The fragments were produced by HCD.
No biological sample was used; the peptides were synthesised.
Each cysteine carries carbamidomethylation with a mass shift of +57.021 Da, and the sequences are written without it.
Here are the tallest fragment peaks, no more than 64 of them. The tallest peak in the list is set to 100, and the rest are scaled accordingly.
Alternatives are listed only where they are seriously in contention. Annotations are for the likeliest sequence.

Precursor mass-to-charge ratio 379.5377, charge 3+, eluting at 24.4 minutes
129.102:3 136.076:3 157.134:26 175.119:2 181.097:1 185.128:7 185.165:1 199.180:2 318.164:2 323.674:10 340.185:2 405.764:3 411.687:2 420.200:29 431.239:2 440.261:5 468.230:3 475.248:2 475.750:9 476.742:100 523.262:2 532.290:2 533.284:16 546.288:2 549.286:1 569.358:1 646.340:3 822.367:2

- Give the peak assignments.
  175.119: y1
523.262: y4
340.185: y5++
420.200: y6++
476.742: y7++
318.164: y7+++
533.284: y8++
185.128: b2
822.367: y6-NH3
411.687: y6-NH3++
468.230: y7-NH3++
157.134: a2

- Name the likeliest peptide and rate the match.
  ALICRFNSR, 0.99